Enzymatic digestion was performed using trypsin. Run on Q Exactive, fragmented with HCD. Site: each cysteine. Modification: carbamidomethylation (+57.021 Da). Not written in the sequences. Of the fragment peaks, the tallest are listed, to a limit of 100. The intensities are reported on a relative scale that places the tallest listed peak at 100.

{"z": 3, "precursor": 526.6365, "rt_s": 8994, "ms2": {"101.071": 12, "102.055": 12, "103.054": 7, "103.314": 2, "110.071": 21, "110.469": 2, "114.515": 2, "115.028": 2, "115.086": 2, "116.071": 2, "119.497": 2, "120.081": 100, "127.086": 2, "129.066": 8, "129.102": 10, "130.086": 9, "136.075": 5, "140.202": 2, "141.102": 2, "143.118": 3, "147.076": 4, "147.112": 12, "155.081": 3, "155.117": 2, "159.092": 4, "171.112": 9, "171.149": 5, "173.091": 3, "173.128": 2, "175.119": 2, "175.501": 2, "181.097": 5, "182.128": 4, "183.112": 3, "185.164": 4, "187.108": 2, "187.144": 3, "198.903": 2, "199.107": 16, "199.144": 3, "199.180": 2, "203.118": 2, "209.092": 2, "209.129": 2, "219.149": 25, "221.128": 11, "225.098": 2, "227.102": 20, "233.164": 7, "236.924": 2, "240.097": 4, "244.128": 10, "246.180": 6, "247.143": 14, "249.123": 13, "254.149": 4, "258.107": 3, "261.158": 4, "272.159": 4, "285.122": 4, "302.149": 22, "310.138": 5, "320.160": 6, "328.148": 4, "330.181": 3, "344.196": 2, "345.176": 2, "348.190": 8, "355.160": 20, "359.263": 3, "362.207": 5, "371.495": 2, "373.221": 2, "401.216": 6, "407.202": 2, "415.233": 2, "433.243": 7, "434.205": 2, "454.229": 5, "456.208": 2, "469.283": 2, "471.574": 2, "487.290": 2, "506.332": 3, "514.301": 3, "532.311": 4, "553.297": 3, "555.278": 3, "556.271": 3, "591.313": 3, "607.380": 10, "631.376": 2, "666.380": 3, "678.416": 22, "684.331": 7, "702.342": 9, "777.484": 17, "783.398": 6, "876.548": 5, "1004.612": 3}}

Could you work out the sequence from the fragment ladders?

For precursor m/z 526.6365 and charge 3+: neutral mass 1576.888 Da.

y ions in order from the C-terminus, measured from water plus a proton (19.018):
y1 147.112: +128.094 = K
y2 246.180: +99.068 = V
y3 359.263: +113.083 = L/I
y4 506.332: +147.069 = F
y5 607.380: +101.048 = T
y6 678.416: +71.036 = A
y7 777.484: +99.068 = V
y8 876.548: +99.064 = V
y9 1004.612: +128.064 = Q
MH+ minus the last y ion: 573.28 = a gap (residues unknown)

b ions in order from the N-terminus, measured from a proton (1.007):
b2 247.143: +246.136 = perhaps F + V (order unknown)
b3 348.190: +101.047 = T
b 702.342: +354.152 = a gap (residues unknown)

Joining the ladders at b 348.190 and y 1004.612: 226.10 = perhaps E + P (order unknown)

These singly charged ions give only part of the sequence: {246.136}T{226.10}QVVATFLVK. L is written for L/I.

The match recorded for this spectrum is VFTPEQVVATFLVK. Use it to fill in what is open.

246.136 = VF (calculated 246.137)
226.10 = PE (calculated 226.095)
Peptide mass: 1576.886 Da (calculated).

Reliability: 99%
Peak assignments: 147.112 (y1) | 246.180 (y2) | 359.263 (y3) | 506.332 (y4) | 607.380 (y5) | 678.416 (y6) | 777.484 (y7) | 876.548 (y8) | 1004.612 (y9) | 666.380 (y12^2+) | 247.143 (b2) | 348.190 (b3) | 702.342 (b6) | 129.102 (y1-18) | 130.086 (y1-17) | 330.181 (b3-18) | 556.271 (b5-18) | 684.331 (b6-18) | 783.398 (b7-18) | 219.149 (a2) | 143.118 (int(VA-28)) | 155.081 (int(AT-18)) | 171.112 (int(VA)) | 171.149 (int(VV-28)) | 173.091 (int(AT)) | 181.097 (int(TP-18)) | 199.107 (int(TP)) | 199.144 (int(VV)) | 209.092 (int(PE-18)) | 221.128 (int(FT-28)) | 227.102 (int(PE)) | 233.164 (int(FL-28)) | 240.097 (int(EQ-18)) | 249.123 (int(FT)) | 254.149 (int(VAT-18)) | 258.107 (int(EQ)) | 261.158 (int(FL)) | 272.159 (int(VAT)) | 302.149 (int(ATF-18)) | 310.138 (int(TPE-18)) | 320.160 (int(ATF)) | 328.148 (int(TPE)) | 344.196 (int(TFL-18)) | 355.160 (int(PEQ)) | 362.207 (int(TFL)) | 433.243 (int(ATFL)) | 454.229 (int(PEQV)) | 456.208 (int(TPEQ)) | 553.297 (int(PEQVV)) | 101.071 (Imm-Q) | 102.055 (Imm-E) | 120.081 (Imm-F)